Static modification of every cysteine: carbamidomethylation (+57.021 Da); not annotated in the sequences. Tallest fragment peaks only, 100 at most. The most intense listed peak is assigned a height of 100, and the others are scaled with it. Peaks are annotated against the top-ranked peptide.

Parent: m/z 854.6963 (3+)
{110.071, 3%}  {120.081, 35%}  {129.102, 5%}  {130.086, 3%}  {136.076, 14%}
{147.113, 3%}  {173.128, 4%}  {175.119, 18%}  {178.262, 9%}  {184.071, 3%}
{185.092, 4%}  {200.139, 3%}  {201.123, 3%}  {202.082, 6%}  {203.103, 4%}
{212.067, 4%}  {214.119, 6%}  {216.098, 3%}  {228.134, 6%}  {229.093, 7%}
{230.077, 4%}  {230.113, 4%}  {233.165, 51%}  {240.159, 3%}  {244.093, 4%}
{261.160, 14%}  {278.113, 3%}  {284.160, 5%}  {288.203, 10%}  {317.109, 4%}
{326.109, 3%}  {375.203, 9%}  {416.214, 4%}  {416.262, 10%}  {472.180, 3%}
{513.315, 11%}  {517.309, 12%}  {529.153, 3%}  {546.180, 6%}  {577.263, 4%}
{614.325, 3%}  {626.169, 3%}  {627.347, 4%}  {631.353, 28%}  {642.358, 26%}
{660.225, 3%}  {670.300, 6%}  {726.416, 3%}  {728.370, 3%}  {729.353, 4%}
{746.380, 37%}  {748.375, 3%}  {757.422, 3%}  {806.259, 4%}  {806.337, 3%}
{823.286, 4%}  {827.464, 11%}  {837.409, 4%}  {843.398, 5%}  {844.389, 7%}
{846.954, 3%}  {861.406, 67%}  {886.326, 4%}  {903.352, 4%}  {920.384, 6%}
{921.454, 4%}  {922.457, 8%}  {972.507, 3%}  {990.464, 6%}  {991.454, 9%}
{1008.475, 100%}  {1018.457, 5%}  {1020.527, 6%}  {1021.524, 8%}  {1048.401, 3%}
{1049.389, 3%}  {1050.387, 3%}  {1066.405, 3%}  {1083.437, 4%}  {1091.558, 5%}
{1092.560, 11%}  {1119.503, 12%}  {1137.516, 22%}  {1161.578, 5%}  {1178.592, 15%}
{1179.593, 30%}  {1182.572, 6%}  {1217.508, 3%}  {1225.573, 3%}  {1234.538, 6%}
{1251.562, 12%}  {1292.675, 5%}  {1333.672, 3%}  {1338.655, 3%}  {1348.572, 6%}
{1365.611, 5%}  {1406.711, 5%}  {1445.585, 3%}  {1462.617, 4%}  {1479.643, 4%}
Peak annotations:
m/z 120.08: imm F
m/z 136.08: imm Y
m/z 175.12: y1+
m/z 184.07: internal NS-H2O
m/z 200.14: internal IN-CO
m/z 202.08: internal NS
m/z 216.10: internal NT
m/z 228.13: internal IN
m/z 229.09: internal NN
m/z 230.08: internal DN
m/z 230.11: internal TQ
m/z 233.17: a2+
m/z 244.09: internal NE
m/z 261.16: b2+
m/z 278.11: internal NY
m/z 288.20: y2+
m/z 317.11: internal NSD
m/z 375.20: b3+
m/z 416.26: y3+
m/z 472.18: internal NNNE
m/z 517.31: y4+
m/z 577.26: b5+
m/z 614.33: y5-NH3+
m/z 631.35: y5+
m/z 728.37: y6-H2O+
m/z 729.35: y6-NH3+
m/z 746.38: y6+
m/z 806.34: b7+
m/z 843.40: y7-H2O+
m/z 861.41: y7+
m/z 903.35: b8-NH3+
m/z 990.46: y8-H2O+
m/z 991.45: y8-NH3+
m/z 1008.48: y8+
m/z 1066.41: b9-NH3+
m/z 1083.44: b9+
m/z 1119.50: y9-H2O+
m/z 1137.52: y9+
m/z 1234.54: y10-NH3+
m/z 1251.56: y10+
m/z 1348.57: y11-NH3+
m/z 1365.61: y11+
m/z 1462.62: y12-NH3+
m/z 1479.64: y12+
Best candidate: FINSDNDNYNNNEFDDNTQLR
Posterior probability: 99%
Lower-ranked matches: none found
Modifications: none
Formula: C106H152N32O43
Monoisotopic mass: 2561.0691 Da
Precursor mass error: -0.8 ppm
Bonds covered: 16 of 20
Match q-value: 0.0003
Protein: Protein ECM30 (ECM30, Q06673)
Protein's organism: Saccharomyces cerevisiae
Measured neutral mass: 2561.067 Da
Residues the ladder does not order: F1-I2, S4-D5, N6-D7, N8-Y9

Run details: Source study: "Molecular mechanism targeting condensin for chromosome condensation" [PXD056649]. The sample was sourced from Saccharomyces cerevisiae. Experimental condition: material: recombinant full-length Sgo1 with condensin holo-complex; treatment: BS3 crosslinking; extract: gel band, GluC then trypsin digest. Protease: trypsin. The spectra were recorded on Orbitrap Fusion Lumos.